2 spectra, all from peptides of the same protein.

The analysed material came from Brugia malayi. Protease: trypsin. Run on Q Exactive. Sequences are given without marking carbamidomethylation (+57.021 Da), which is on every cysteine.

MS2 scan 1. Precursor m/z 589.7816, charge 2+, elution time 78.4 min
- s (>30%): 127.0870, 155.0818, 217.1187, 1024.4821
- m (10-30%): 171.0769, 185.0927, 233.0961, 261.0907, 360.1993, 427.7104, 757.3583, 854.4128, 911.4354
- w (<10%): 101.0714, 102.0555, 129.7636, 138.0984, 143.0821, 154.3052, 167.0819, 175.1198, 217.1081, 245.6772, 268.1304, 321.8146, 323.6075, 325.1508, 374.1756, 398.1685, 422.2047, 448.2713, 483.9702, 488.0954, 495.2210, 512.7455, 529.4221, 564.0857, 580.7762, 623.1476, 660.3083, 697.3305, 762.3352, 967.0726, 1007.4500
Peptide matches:
- GPP[Oxidation]GPPGQDGQR [high, 90%]
What each peak is:
* 127.09 = a2
* 1024.48 = y10
* 155.08 = b2
* 360.20 = y3
* 757.36 = y7
* 427.71 = y8^2
* 854.41 = y8
* 911.44 = y9
* 171.08 = internal-P[Oxidation]G
* 175.12 = y1
* 512.75 = y10^2
* 325.15 = b4
* 422.20 = b5
* 660.31 = y6
* 1007.45 = y10-NH3
* 143.08 = internal-P[Oxidation]G-CO
* 268.13 = b3
* 580.78 = p-H2O^2
* 101.07 = Q immonium
* 398.17 = internal-PGQD
* 495.22 = internal-PPGQD

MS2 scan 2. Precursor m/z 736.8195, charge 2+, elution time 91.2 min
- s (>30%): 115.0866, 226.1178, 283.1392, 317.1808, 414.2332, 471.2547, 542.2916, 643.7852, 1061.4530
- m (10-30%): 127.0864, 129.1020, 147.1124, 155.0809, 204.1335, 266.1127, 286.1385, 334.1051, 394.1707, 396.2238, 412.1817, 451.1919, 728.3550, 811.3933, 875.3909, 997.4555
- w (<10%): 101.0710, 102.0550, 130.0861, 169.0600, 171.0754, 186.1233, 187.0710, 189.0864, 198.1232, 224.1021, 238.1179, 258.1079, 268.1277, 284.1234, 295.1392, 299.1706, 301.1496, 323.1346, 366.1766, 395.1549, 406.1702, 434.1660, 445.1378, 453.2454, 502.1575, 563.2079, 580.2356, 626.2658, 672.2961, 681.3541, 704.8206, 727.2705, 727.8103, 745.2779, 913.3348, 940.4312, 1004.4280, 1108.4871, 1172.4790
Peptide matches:
- EGPQGEM[Oxidation]GEAGPP[Oxidation]GK [high, 90%]
What each peak is:
* 414.23 = y4
* 471.25 = y5
* 317.18 = y3
* 283.14 = internal-GPQ
* 226.12 = internal-PQ
* 643.79 = y13^2
* 1061.45 = y11
* 542.29 = y6
* 997.46 = y11-CH4SO
* 728.36 = y8
* 127.09 = internal-GP-CO
* 266.11 = b3-H2O
* 875.39 = y9
* 155.08 = internal-GP
* 204.13 = y2
* 394.17 = b4-H2O
* 451.19 = b5-H2O
* 147.11 = y1
* 334.11 = internal-GEM[Oxidation]
* 129.10 = y1-H2O
* 396.22 = y4-H2O
* 412.18 = b4
* 811.39 = y9-CH4SO
* 1004.43 = y10
* 395.15 = b4-NH3
* 130.09 = y1-NH3
* 727.81 = p-H2O^2
* 187.07 = b2
* 198.12 = internal-PQ-CO
* 580.24 = b6-H2O
* 299.17 = y3-H2O
* 101.07 = Q immonium
* 284.12 = b3
* 258.11 = internal-GEA
* 169.06 = b2-H2O
* 268.13 = internal-GPP[Oxidation]
* 745.28 = b7
* 1172.48 = y12-NH3
* 727.27 = b7-H2O
* 171.08 = internal-P[Oxidation]G
* 704.82 = p-CH4SO^2
* 672.30 = y14^2
* 186.12 = y2-H2O
* 102.06 = a1
* 940.43 = y10-CH4SO
* 913.33 = b9-H2O

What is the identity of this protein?
Bm2854 (Bm2854, A0A0K0J7S1).

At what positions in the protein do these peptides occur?
EGPQGEMGEAGPPGK (153-167), GPPGPPGQDGQR (225-236).

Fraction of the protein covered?
In residues: 27 of 300, or 9%.